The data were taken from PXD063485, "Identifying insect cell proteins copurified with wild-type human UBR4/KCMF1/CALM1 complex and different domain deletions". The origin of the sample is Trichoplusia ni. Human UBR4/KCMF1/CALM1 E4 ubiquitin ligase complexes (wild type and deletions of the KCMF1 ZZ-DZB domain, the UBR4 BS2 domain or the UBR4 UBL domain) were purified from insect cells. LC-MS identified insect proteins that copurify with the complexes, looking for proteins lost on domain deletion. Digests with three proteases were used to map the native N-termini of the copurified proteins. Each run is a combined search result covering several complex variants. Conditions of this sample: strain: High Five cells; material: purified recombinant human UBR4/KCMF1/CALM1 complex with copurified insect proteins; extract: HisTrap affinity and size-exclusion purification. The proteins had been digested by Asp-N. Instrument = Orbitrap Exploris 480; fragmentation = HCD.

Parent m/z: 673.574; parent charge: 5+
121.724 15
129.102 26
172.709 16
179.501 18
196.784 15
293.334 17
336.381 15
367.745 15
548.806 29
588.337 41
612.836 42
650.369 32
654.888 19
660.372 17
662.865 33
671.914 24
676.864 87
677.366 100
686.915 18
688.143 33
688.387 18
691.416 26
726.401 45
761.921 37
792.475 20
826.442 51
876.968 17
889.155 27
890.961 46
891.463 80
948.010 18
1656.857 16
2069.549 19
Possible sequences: {"DGQRRAWLLQQVAEELQAKKSNLIEAKGIA": 0.90}
Modifications: none
Monoisotopic mass: 3362.8423 Da
Explained intensity: 58%
Backbone bonds with an ion: 9 of 29
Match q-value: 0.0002
Protein match: Uncharacterized protein LOC113494256 (LOC113494256, A0A7E5VJD6)
Species: Trichoplusia ni
Residues the ladder does not order: D1-L9, L16-Q17, A18-I24, E25-A30
Assigned peaks: b_9^2+ at 548.806; y_6 at 588.337; b_10^2+ at 612.836; y_13^2+ at 671.914; b_11^2+ at 676.864; b_11^2+ isotope at 677.366; b_12^2+ at 726.401; b_13^2+ at 761.921; y_15^2+ at 792.475; b_14^2+ at 826.442; b_15^2+ at 890.961; b_15^2+ isotope at 891.463